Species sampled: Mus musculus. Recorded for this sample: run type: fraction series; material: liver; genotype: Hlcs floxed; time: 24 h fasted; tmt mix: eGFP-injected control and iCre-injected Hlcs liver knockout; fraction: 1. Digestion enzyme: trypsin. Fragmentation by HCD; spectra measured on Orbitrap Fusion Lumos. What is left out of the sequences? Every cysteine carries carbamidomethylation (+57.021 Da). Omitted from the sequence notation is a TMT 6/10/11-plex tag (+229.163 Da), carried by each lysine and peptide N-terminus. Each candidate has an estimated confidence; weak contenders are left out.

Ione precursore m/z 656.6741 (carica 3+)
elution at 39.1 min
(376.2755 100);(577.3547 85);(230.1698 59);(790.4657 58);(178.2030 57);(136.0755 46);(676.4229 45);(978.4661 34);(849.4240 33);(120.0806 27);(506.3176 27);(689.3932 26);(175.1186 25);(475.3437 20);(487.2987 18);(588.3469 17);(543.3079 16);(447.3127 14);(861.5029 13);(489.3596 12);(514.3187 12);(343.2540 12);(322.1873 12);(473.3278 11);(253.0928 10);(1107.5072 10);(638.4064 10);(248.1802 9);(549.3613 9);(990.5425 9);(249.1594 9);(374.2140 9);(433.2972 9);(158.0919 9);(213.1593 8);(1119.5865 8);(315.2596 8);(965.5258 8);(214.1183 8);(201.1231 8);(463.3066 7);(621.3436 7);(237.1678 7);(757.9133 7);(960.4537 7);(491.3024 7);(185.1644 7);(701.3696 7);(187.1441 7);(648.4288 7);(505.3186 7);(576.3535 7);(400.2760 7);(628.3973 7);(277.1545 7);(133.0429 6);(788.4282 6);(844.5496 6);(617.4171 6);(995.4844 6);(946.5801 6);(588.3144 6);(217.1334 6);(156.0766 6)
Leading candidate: LYAVNAEECTTLQAR
Estimated confidence: 0.99
Modified residues: only the fixed ones; Calculated monoisotopic mass: 1966.9985 Da; Error: +1.0 ppm; Intensity explained: 55%; Bonds covered: 13 of 14; Protein match: Enoyl-CoA delta isomerase 2 (Eci2, Q9WUR2); Residues whose order the peaks leave open: Q13-A14
Peak assignments: 133.0429 is immonium C(cam), 136.0755 is immonium Y, 158.0919 is y1-NH3+, 175.1186 is y1+, 214.1183 is int VN, 230.1698 is tag ion, 315.2596 is a1+, 343.2540 is b1+, 374.2140 is y3+, 487.2987 is y4+, 506.3176 is b2+, 549.3613 is a3+, 577.3547 is b3+, 588.3469 is y5+, 648.4288 is a4+, 676.4229 is b4+, 689.3932 is y6+, 790.4657 is b5+, 849.4240 is y7+, 861.5029 is b6+, 960.4537 is y8-H2O+, 978.4661 is y8+, 990.5425 is b7+, 1107.5072 is y9+, 1119.5865 is b8+